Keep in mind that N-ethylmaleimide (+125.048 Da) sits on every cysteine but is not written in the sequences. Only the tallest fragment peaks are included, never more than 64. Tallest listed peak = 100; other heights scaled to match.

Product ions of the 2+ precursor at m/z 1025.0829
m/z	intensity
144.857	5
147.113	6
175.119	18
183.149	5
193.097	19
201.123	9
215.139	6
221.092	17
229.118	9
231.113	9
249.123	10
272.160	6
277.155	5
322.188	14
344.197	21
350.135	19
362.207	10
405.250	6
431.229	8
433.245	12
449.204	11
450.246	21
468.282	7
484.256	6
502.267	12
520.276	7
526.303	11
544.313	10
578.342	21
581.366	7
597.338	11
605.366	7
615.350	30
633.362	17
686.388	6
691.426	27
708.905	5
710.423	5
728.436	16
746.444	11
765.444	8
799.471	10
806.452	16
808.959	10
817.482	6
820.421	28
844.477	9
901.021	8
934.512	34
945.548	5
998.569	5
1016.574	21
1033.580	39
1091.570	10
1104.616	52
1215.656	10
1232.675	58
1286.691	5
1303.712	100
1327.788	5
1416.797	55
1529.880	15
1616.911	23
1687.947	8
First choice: FTLASLLAQAVQDIKQFR, 99%
PTMs: none
Elemental formula: C94H153N25O26
Precursor error: +4.6 ppm
Share of listed intensity explained: 80%
Bonds covered: 16 of 17
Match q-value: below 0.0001
From protein: Dynein heavy chain, cytoplasmic (Dhc64C, P37276)
Position in protein: 1701-1718
Protein's organism: Drosophila melanogaster
Observed mass: 2048.151 Da
Residues whose order the peaks leave open: F1-T2
Interpreted peaks: 175.119 -> y1, 322.188 -> y2, 450.246 -> y3, 578.342 -> y4, 691.426 -> y5, 806.452 -> y6, 934.512 -> y7, 1033.580 -> y8, 1104.616 -> y9, 1232.675 -> y10, 1303.712 -> y11, 1416.797 -> y12, 708.905 -> y12 2+, 1529.880 -> y13, 765.444 -> y13 2+, 1616.911 -> y14, 808.959 -> y14 2+, 1687.947 -> y15, 844.477 -> y15 2+, 901.021 -> y16 2+, 249.123 -> b2, 362.207 -> b3, 433.245 -> b4, 520.276 -> b5, 633.362 -> b6, 746.444 -> b7, 817.482 -> b8, 945.548 -> b9, 1016.574 -> b10, 1215.656 -> y10-NH3, 1286.691 -> y11-NH3, 231.113 -> b2-H2O, 344.197 -> b3-H2O, 502.267 -> b5-H2O, 615.350 -> b6-H2O, 728.436 -> b7-H2O, 799.471 -> b8-H2O, 998.569 -> b10-H2O, 405.250 -> a4, 605.366 -> a6, 201.123 -> internal SL, 215.139 -> internal TL, 229.118 -> internal DI, 272.160 -> internal LAS

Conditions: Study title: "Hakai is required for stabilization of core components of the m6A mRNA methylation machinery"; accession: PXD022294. This one is from Drosophila melanogaster. Sample details: strain: S2R+; material: cells; genotype: control knockdown (lacZ dsRNA). Enzyme used for proteolysis: trypsin. Data were collected with HCD fragmentation on Q Exactive Plus.